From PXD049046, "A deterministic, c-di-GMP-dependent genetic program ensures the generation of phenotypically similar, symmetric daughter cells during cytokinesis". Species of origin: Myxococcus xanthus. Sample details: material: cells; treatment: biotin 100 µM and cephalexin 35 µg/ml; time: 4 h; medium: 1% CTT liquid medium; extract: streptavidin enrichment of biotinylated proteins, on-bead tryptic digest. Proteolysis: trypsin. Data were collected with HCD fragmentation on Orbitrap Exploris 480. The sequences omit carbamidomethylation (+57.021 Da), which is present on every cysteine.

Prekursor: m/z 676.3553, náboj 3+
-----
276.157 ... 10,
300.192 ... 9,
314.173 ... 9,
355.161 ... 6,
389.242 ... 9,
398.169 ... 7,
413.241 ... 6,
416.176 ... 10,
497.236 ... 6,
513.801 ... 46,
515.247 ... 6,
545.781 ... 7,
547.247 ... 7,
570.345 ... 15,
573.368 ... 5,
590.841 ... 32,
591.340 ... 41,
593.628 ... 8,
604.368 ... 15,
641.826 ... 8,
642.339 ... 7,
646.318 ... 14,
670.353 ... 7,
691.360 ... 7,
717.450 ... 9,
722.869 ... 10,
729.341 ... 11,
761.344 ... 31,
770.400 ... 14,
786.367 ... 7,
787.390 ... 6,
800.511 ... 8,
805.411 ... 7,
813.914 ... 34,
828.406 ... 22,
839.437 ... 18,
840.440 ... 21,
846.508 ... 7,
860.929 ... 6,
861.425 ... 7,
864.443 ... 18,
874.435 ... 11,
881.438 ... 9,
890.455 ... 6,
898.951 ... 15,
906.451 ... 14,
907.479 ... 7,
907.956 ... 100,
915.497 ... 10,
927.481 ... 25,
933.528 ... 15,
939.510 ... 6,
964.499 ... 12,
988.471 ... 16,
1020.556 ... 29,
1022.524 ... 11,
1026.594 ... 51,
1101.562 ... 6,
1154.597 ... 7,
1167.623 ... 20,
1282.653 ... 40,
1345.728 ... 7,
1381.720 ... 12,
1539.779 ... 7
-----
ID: VLSTSGTVDFSSEISKLEK, almost certain, 99%
Molecular formula: C88H147N21O33
Calculated monoisotopic mass: 2026.0470 Da
Mass error: -1.5 ppm
Taxon: Myxococcus xanthus
Order not fixed by the main ion series: G6-T7, S15-K16, E18-K19
Assigned peaks: 276.157 y2 +EK, 389.242 y3 +L, 604.368 y5 +SK, 717.450 y6 +I, 846.508 y7 +E, 933.528 y8 +S, 1020.556 y9 +S, 1167.623 y10 +F, 1282.653 y11 +D, 641.826 y11++, 1381.720 y12 +V, 691.360 y12++, 1539.779 y14 +GT, 770.400 y14++, 813.914 y15++ +S, 864.443 y16++ +T, 907.956 y17++ +S, 964.499 y18++ +L, 300.192 b3 +VLS, 805.411 y15-NH3++, 898.951 y17-H2O++, 670.353 precursor-H2O+++